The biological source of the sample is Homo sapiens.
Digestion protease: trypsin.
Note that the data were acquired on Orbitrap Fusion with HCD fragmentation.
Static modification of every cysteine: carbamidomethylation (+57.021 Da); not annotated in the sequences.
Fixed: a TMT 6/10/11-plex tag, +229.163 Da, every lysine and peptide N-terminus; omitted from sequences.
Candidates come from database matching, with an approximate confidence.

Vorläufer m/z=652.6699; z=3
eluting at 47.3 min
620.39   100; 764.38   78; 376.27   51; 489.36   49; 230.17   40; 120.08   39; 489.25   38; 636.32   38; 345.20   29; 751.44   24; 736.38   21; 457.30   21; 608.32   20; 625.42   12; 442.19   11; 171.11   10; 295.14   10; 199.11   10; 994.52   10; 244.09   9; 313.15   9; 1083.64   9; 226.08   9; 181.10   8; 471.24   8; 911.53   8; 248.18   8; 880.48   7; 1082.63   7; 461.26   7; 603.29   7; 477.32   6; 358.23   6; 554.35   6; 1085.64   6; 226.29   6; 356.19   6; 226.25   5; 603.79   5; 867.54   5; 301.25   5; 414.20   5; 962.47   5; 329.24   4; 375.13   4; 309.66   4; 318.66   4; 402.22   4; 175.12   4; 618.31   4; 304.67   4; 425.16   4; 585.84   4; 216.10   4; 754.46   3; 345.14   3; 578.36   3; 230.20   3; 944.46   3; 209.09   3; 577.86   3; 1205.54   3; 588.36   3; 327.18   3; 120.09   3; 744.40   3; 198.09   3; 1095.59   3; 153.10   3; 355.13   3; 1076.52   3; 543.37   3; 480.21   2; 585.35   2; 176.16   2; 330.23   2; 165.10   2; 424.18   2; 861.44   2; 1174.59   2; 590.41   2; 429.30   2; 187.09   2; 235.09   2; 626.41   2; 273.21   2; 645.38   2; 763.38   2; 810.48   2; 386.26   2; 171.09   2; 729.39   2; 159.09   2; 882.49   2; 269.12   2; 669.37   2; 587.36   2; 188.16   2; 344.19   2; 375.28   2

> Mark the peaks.
620.39 [y3]; 764.38 [b5]; 376.27 [y1]; 489.36 [y2]; 230.17 [whole tag]; 120.08 [imm. F]; 489.25 [b3]; 636.32 [b4]; 345.20 [b1]; 751.44 [y4]; 736.38 [a5]; 608.32 [a4]; 442.19 [PTNE internal]; 171.11 [PT-CO internal]; 295.14 [PTN-H2O internal]; 199.11 [PT internal]; 994.52 [y6]; 244.09 [NE internal]; 313.15 [PTN internal]; 226.08 [NE-H2O internal]; 181.10 [PT-H2O internal]; 471.24 [b3-H2O]; 880.48 [y5]; 461.26 [a3]; 962.47 [b7]; 375.13 [NEM internal]; 402.22 [b2]; 618.31 [b4-H2O]; 216.10 [TN internal]; 944.46 [b7-H2O]; 1205.54 [b9]; 198.09 [TN-H2O internal]; 1095.59 [y7]; 1076.52 [b8]; 861.44 [b6]

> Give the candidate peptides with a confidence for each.
N[Deamidated]GSFQPTNEMMLK
Match confidence: 0.99

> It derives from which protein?
Acyl-CoA-binding domain-containing protein 5 (ACBD5, Q5T8D3), residues 58 to 70.

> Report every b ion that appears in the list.
b1, b2, b3, b4, b5, b6, b7, b8 and b9.

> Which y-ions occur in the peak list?
y1, y2, y3, y4, y5, y6 and y7.